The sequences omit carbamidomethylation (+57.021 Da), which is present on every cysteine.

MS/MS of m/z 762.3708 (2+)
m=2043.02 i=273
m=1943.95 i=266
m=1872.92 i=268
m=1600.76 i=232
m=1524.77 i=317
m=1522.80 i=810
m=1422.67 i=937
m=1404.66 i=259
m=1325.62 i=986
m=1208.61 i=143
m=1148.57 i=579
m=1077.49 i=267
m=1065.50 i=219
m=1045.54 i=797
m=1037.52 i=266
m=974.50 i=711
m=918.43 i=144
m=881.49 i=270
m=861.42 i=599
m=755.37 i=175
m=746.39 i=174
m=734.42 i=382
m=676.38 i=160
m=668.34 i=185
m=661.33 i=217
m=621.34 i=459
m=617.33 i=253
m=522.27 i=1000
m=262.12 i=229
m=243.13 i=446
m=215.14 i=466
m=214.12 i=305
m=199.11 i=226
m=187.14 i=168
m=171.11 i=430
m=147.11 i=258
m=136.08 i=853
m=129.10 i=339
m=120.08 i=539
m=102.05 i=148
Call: TPPYFYSPYGFGK 90%
Modified residues: none | Share of listed intensity explained: 37% | Cleavages seen: 7 of 12 | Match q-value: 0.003 | Protein: Polyadenylate-binding protein 2 (LOC104210339, A0A1U7UMX7) | Protein positions: 190-202 | Precursor neutral mass: 1522.727 Da | Order not fixed by the main ion series: P3-Y4, P8-G12
Assignments:
m=2043.02 i=273 [?]
m=1943.95 i=266 [?]
m=1872.92 i=268 [?]
m=1600.76 i=232 [?]
m=1524.77 i=317 [?]
m=1522.80 i=810 [?]
m=1422.67 i=937 [y12]
m=1404.66 i=259 [y12-H2O]
m=1325.62 i=986 [y11]
m=1208.61 i=143 [?]
m=1148.57 i=579 [?]
m=1077.49 i=267 [?]
m=1065.50 i=219 [y9]
m=1045.54 i=797 [?]
m=1037.52 i=266 [?]
m=974.50 i=711 [?]
m=918.43 i=144 [y8]
m=881.49 i=270 [?]
m=861.42 i=599 [?]
m=755.37 i=175 [y7]
m=746.39 i=174 [?]
m=734.42 i=382 [?]
m=676.38 i=160 [?]
m=668.34 i=185 [y6]
m=661.33 i=217 [?]
m=621.34 i=459 [?]
m=617.33 i=253 [?]
m=522.27 i=1000 [?]
m=262.12 i=229 [internal GFG]
m=243.13 i=446 [?]
m=215.14 i=466 [?]
m=214.12 i=305 [?]
m=199.11 i=226 [b2]
m=187.14 i=168 [?]
m=171.11 i=430 [a2]
m=147.11 i=258 [y1]
m=136.08 i=853 [imm(Y)]
m=129.10 i=339 [y1-H2O]
m=120.08 i=539 [imm(F)]
m=102.05 i=148 [?]

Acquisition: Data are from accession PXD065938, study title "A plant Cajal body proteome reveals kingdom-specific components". The sample is from Nicotiana benthamiana. Sample details: material: leaf nuclear fractions and isolated Cajal bodies; extract: fluorescence-activated sorted nuclei and particles, crosslink reversed; method: label-free, Orbitrap Exploris 480, top20 HCD; pooled peak list. Cleavage enzyme: trypsin. Processing: isotope clusters collapsed and converted to charge 1; other peaks left as measured.